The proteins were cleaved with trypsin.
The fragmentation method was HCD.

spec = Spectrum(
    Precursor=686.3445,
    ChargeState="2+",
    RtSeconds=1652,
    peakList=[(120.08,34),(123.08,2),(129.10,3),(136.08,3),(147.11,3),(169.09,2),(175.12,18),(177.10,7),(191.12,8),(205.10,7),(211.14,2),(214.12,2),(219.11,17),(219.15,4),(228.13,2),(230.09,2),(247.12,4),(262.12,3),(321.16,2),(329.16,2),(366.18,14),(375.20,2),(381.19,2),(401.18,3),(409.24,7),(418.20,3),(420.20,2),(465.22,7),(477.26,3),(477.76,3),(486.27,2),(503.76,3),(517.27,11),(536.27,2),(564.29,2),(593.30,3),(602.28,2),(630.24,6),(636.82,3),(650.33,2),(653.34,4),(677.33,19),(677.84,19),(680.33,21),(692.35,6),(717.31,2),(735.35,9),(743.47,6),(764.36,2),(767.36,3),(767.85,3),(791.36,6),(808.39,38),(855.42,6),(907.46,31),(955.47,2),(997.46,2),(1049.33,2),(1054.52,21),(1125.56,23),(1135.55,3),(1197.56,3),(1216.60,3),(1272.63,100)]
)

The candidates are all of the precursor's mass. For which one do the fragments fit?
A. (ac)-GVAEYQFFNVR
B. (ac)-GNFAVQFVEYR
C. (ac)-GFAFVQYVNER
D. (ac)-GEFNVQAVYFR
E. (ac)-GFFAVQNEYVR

C fits best. For the b and y ions, the match counts are 4 for A, 4 for B, 13 for C, 5 for D and 9 for E.

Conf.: 0.90
Peak identities:
120.08	F immonium
136.08	Y immonium
175.12	y1
214.12	int(VN)
219.11	a2
228.13	int(VQ)
366.18	int(FAF)
375.20	int(FVQ)
401.18	y3-NH3
418.20	y3
517.27	y4
636.82	y10^2+
677.33	p-H2O^2+
677.84	p-NH3^2+
680.33	y5
692.35	b6
791.36	y6-NH3
808.39	y6
855.42	b7
907.46	y7
1054.52	y8
1125.56	y9
1197.56	b10
1272.63	y10